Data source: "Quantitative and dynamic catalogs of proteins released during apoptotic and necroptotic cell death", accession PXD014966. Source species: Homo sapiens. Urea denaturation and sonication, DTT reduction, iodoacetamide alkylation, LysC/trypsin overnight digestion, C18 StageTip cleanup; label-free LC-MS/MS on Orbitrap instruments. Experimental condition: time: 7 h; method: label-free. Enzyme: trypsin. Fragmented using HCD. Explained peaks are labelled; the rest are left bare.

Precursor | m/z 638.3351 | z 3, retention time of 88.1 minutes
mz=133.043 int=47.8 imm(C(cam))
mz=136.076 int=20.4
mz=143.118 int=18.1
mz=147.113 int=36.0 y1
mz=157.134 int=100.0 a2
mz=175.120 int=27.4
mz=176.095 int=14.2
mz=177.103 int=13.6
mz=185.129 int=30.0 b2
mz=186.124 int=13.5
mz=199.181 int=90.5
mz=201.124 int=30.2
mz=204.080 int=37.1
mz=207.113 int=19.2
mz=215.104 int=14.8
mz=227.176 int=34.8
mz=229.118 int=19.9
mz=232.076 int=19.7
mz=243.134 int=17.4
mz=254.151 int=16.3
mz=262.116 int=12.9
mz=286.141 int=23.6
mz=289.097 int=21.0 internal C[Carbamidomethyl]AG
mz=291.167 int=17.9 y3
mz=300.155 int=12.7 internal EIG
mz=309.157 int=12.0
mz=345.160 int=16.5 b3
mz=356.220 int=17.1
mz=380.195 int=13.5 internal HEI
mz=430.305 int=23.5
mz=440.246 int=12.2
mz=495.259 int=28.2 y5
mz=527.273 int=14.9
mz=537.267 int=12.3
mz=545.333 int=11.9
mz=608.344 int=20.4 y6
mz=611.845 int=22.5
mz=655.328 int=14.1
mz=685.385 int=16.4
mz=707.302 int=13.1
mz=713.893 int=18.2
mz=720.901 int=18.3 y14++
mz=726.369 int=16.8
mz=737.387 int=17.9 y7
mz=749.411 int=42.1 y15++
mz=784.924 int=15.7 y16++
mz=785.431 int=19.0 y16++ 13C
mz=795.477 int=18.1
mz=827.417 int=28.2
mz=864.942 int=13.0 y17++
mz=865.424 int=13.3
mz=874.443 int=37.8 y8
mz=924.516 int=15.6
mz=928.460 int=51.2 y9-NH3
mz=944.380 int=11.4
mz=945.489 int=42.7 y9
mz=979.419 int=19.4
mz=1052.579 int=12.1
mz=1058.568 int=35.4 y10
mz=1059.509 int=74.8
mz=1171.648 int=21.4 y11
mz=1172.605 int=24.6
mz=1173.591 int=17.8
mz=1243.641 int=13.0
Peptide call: AIC[Carbamidomethyl]AGPTALLAHEIGFGSK, 99%
Modified residues: carbamidomethylation on C3 | Molecular formula: C85H137N23O25S | Calculated monoisotopic mass: 1911.9877 Da | Precursor error: -2.2 ppm | Matched intensity: 42% | Cleavages seen: 13 of 18 | Source protein: Parkinson disease protein 7 (PARK7, Q99497) | Protein positions: 104-122 | Taxon: Homo sapiens | Order not shown by the fragments: A1-I2, P6-A8, G15-F16, G17-S18